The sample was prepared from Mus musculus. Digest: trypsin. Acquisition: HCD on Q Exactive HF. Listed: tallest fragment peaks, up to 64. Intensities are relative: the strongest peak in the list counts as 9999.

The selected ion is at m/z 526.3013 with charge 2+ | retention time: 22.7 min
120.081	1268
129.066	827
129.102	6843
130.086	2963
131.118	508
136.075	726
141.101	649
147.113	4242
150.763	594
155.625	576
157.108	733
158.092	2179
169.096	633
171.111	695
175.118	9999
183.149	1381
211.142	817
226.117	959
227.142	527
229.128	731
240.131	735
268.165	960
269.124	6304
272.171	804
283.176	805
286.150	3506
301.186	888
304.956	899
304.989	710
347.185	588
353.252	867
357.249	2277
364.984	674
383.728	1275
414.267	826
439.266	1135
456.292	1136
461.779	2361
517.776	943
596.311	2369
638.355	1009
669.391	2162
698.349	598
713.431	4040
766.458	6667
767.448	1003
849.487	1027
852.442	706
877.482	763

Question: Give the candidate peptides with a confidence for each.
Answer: ERPGGVPLAR
ID confidence: 99%
Also possible: none close

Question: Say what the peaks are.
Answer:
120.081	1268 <unassigned>
129.066	827 <unassigned>
129.102	6843 <unassigned>
130.086	2963 <unassigned>
131.118	508 <unassigned>
136.075	726 <unassigned>
141.101	649 <unassigned>
147.113	4242 <unassigned>
150.763	594 <unassigned>
155.625	576 <unassigned>
157.108	733 <y1-H2O>
158.092	2179 <y1-NH3>
169.096	633 <unassigned>
171.111	695 <unassigned>
175.118	9999 <y1>
183.149	1381 <internal PL-CO>
211.142	817 <internal PL>
226.117	959 <unassigned>
227.142	527 <unassigned>
229.128	731 <y2-NH3>
240.131	735 <unassigned>
268.165	960 <unassigned>
269.124	6304 <b2-NH3>
272.171	804 <unassigned>
283.176	805 <unassigned>
286.150	3506 <b2>
301.186	888 <unassigned>
304.956	899 <unassigned>
304.989	710 <unassigned>
347.185	588 <b7++>
353.252	867 <unassigned>
357.249	2277 <unassigned>
364.984	674 <unassigned>
383.728	1275 <y8++>
414.267	826 <unassigned>
439.266	1135 <y4-NH3>
456.292	1136 <y4>
461.779	2361 <y9++>
517.776	943 <precursor-NH3++>
596.311	2369 <b6>
638.355	1009 <unassigned>
669.391	2162 <y7>
698.349	598 <unassigned>
713.431	4040 <unassigned>
766.458	6667 <y8>
767.448	1003 <unassigned>
849.487	1027 <a9>
852.442	706 <unassigned>
877.482	763 <b9>